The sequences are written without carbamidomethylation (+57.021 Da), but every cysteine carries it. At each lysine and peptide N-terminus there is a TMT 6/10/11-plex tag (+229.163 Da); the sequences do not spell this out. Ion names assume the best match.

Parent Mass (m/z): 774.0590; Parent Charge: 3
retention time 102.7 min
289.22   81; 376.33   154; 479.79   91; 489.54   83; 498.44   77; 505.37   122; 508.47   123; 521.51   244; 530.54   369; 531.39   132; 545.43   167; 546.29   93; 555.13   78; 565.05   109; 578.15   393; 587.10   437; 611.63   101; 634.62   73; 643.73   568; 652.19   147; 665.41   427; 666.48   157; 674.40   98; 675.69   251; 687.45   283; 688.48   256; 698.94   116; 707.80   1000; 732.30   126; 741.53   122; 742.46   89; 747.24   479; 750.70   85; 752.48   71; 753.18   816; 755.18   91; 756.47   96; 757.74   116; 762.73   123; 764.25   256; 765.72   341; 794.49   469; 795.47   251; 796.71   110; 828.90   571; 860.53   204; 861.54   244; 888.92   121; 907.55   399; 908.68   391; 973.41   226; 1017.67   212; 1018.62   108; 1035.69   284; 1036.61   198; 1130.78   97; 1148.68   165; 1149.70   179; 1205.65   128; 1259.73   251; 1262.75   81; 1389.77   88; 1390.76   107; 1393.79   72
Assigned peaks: 376.33 y1+ | 505.37 y2+ | 665.41 y3+ | 794.49 y4+ | 907.55 y5+ | 1035.69 y6+ | 1148.68 y7+ | 750.70 y10++ | 888.92 y12++ | 545.43 b3+ | 674.40 b4+ | 479.79 b6++ | 530.54 b7++ | 587.10 b8++ | 643.73 b9++ | 707.80 b10++ | 764.25 b11++ | 828.90 b12++ | 1017.67 y6-H2O+ | 521.51 b7-H2O++ | 578.15 b8-H2O++ | 634.62 b9-H2O++ | 755.18 b11-H2O++ | 666.48 y3+ isotope | 795.47 y4+ isotope | 1018.62 y6-H2O+ isotope | 1036.61 y6+ isotope
Possible peptides:
* EADEM(+15.99)HTLLQLECEK	99%
PTMs: oxidation on M5
Chemical formula: C92[13C]8H164N22[15N]2O34S2
Precursor mass error: +2.6 ppm
Share of listed intensity explained: 54%
Bonds covered: 12 of 14
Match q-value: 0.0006
Protein match: Kinectin (KTN1, Q86UP2)
Protein positions: 1124-1138
Protein's organism: Homo sapiens
Measured neutral mass: 2319.155 Da
Order not shown by the fragments: E1-D3

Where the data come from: The sample was prepared from Homo sapiens. The sample: run type: fraction series; strain: Jurkat; material: cells; health: T-cell acute lymphoblastic leukemia cell line; time: 4 hours; tmt channels: vehicle (DMSO) x3, ALV1 1 µM, ALV2 1 µM; fraction: 13. The proteins underwent trypsin digestion. Fragmentation: CID; instrument: Orbitrap Fusion Lumos. Fragments were measured at unit resolution, so match them within 0.5 m/z.